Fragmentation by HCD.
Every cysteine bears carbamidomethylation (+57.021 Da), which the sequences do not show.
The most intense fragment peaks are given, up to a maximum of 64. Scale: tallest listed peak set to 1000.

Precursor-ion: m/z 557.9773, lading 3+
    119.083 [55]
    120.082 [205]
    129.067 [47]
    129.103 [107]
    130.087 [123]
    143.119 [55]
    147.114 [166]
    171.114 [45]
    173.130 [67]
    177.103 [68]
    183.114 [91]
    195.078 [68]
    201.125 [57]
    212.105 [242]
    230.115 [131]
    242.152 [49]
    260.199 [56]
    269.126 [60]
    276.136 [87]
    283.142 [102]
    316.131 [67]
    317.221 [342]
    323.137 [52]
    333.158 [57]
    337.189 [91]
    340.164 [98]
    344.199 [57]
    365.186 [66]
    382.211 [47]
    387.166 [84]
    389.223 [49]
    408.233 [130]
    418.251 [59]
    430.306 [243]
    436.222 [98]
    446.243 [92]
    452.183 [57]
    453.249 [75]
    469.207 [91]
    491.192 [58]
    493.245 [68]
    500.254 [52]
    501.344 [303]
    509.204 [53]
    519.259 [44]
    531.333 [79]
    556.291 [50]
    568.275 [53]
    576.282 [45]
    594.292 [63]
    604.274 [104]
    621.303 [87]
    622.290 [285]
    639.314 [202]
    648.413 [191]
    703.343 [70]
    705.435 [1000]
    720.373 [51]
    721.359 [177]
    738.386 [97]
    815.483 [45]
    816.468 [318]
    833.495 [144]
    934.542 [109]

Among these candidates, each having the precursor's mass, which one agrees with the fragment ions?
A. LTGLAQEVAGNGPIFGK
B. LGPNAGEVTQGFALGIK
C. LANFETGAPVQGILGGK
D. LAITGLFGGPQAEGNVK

B

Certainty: 99%
Marked peaks:
m/z 120.082: immonium F
m/z 129.067: int AG
m/z 129.103: y1-H2O+
m/z 130.087: y1-NH3+
m/z 143.119: a2+
m/z 147.114: y1+
m/z 171.114: b2+
m/z 173.130: int VT-CO
m/z 183.114: int VT-H2O
m/z 201.125: int VT
m/z 212.105: int PN
m/z 230.115: int TQ
m/z 242.152: int ALG
m/z 260.199: y2+
m/z 269.126: int GPN
m/z 276.136: int GFA
m/z 283.142: int PNA
m/z 317.221: y3+
m/z 333.158: int QGF
m/z 340.164: int GPNA
m/z 365.186: b4-NH3+
m/z 382.211: b4+
m/z 389.223: int GFAL
m/z 430.306: y4+
m/z 436.222: b5-NH3+
m/z 453.249: b5+
m/z 469.207: int PNAGE
m/z 493.245: b6-NH3+
m/z 501.344: y5+
m/z 568.275: int PNAGEV
m/z 621.303: b7-H2O+
m/z 622.290: b7-NH3+
m/z 639.314: b7+
m/z 648.413: y6+
m/z 705.435: y7+
m/z 720.373: b8-H2O+
m/z 721.359: b8-NH3+
m/z 738.386: b8+
m/z 816.468: y8-NH3+
m/z 833.495: y8+
m/z 934.542: y9+